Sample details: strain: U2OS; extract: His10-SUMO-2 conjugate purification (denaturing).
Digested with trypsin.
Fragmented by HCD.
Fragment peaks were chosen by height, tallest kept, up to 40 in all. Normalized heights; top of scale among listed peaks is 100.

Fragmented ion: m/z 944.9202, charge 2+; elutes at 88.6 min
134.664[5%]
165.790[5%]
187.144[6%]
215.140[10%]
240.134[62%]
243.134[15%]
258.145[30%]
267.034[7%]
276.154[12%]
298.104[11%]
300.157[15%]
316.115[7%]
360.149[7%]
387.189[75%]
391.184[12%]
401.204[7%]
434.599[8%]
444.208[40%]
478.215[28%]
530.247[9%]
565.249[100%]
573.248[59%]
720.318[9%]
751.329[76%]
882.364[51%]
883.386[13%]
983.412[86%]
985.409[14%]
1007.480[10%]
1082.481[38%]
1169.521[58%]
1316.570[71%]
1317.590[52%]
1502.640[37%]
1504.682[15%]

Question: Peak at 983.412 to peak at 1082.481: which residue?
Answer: For a gap of 99.069, the match is valine (V), with residue mass 99.068.

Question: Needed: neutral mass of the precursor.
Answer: 1887.826 Da = 2 × (m/z − 1.00728).

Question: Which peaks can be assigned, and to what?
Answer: 215.140 internal-LE-28; 240.134 b2-18; 243.134 internal-LE; 258.145 b2; 276.154 y2; 298.104 internal-EGE-18; 300.157 internal-LEG; 316.115 internal-EGE; 387.189 b3; 391.184 y3; 444.208 b4; 478.215 y4; 565.249 y5; 573.248 b5; 720.318 b6; 751.329 y6; 882.364 y7; 983.412 y8; 1007.480 b9; 1082.481 y9; 1169.521 y10; 1316.570 y11; 1502.640 y13

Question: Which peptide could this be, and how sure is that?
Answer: [+43.0058]-TLEGEFSVTMWSSDEK - confident, 99%

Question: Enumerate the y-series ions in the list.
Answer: y2, y3, y4, y5, y6, y7, y8, y9, y10, y11 and y13.

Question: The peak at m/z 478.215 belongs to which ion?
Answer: m/z 478.215 is due to y4, that is, the last 4 residues (SDEK), charge 1+.

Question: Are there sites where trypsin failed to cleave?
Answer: No missed cleavages.

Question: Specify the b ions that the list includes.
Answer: b2, b3, b4, b5, b6 and b9.